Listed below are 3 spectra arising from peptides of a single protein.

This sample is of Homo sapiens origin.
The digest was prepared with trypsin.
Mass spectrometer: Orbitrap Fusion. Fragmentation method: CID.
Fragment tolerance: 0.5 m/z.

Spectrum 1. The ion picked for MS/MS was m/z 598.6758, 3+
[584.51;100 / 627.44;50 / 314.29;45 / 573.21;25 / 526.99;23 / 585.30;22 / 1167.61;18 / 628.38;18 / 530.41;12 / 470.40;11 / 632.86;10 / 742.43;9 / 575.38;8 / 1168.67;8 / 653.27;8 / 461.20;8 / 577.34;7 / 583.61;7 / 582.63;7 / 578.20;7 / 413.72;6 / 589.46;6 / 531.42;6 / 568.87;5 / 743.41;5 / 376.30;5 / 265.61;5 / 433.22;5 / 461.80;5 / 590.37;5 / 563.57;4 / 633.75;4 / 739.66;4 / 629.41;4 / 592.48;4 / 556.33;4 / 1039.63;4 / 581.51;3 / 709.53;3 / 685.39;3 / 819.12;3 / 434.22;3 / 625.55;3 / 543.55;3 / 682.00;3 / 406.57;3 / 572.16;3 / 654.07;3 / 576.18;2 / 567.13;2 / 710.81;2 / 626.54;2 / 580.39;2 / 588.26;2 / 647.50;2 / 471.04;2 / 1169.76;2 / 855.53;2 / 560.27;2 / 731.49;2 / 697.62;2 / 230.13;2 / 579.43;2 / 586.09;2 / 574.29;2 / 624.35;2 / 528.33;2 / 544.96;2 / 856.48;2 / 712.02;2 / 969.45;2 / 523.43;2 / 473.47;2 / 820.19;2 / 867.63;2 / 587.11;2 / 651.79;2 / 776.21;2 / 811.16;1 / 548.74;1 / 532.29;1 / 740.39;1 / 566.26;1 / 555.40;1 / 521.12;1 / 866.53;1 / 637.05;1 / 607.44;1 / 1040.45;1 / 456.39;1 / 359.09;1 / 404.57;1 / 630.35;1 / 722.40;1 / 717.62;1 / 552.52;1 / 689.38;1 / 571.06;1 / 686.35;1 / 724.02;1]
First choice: (+229.16)-VGSEHSLLDPPGK(+229.16) - near certain, 99%
Fragment ions:
  376.30 y(1) +K(+229.16)
  433.22 y(2) +G
  530.41 y(3) +P
  627.44 y(4) +P
  314.29 y(4)++
  742.43 y(5) +D
  855.53 y(6) +L
  413.72 b(6)++
  526.99 b(8)++ +LL
  1167.61 b(9) +D
  584.51 b(9)++
  632.86 b(10)++ +P
  575.38 b(9)-H2O++
  470.40 b(7)++ or y(11)+++
  628.38 y(4) isotope
  743.41 y(5) isotope
  1168.67 b(9) isotope

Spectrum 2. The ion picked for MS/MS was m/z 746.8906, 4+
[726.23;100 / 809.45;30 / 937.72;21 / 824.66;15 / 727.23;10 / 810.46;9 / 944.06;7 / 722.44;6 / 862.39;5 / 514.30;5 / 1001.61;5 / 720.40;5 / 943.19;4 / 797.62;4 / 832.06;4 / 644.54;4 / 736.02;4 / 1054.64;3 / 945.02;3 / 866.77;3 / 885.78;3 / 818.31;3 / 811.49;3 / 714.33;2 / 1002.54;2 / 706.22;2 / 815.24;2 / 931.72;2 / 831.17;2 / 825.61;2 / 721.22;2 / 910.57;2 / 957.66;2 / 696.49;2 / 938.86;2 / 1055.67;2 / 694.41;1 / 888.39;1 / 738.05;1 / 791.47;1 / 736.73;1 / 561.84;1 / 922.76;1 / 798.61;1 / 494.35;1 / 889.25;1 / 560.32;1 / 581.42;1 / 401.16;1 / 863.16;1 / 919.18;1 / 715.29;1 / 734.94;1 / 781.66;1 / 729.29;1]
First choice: (+229.16)-TYSIDGPNASRPQSARPSINEIPER - near certain, 99%
Fragment ions:
  514.30 y(4)
  1054.64 y(9)
  797.62 y(14)++
  726.23 y(20)+++
  809.45 b(5)
  824.66 b(21)+++
  937.72 b(24)+++ +IPE
  810.46 b(5) isotope
  1055.67 y(9) isotope

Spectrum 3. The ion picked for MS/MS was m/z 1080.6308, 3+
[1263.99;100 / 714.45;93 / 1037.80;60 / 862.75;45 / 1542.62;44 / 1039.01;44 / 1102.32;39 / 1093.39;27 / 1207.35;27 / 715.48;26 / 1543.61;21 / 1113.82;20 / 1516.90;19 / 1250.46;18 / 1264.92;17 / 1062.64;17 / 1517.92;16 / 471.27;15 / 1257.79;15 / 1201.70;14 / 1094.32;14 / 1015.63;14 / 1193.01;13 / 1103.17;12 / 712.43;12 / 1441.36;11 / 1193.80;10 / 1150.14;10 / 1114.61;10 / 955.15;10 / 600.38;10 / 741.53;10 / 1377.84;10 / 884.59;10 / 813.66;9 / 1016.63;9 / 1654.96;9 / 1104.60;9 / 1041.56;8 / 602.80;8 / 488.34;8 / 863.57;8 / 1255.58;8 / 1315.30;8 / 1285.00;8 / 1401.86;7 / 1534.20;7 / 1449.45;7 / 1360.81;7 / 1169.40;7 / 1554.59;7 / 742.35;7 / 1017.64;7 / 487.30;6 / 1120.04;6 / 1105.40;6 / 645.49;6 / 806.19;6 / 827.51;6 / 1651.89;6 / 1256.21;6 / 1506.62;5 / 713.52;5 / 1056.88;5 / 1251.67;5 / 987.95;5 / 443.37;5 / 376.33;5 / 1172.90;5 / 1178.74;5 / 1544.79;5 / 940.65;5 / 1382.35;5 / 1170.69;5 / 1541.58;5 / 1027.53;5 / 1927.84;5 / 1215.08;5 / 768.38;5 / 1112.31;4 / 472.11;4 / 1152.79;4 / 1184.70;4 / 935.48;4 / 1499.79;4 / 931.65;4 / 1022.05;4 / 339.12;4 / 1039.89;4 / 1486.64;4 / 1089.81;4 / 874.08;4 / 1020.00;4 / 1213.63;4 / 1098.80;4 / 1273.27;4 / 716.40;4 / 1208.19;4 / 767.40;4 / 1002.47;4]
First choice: (+229.16)-LQQLTAMWLSDNQSK(+229.16)PLIPLQK(+229.16) - near certain, 99%
Fragment ions:
  376.33 y(1) +K(+229.16)
  714.45 y(4) +PLQ
  827.51 y(5) +I
  940.65 y(6) +L
  1037.80 y(7) +P
  741.53 y(9)++ +SK(+229.16)
  862.75 y(11)++ +NQ
  1178.74 y(16)++
  1449.45 y(21)++
  471.27 b(2) +(+229.16)-LQ
  712.43 b(4) +QL
  813.66 b(5) +T
  884.59 b(6) +A
  1015.63 b(7) +M
  1201.70 b(8) +W
  1401.86 b(10) +LS
  1516.90 b(11) +D
  1102.32 b(15)++
  1207.35 b(17)++ +PL
  1263.99 b(18)++ +I
  487.30 y(2)-NH3
  600.38 y(3)-NH3
  1377.84 y(8)-NH3
  1184.70 b(8)-NH3
  1093.39 b(15)-H2O++
  443.37 a(2)
  472.11 b(2) isotope
  713.52 b(4) isotope
  715.48 y(4) isotope
  1016.63 b(7) isotope
  1517.92 b(11) isotope

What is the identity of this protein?
Erbin (ERBIN, Q96RT1).

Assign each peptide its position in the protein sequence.
LQQLTAMWLSDNQSKPLIPLQK (390-411), TYSIDGPNASRPQSARPSINEIPER (1131-1155), VGSEHSLLDPPGK (1177-1189).

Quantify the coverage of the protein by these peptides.
60 of its 1412 residues (4%).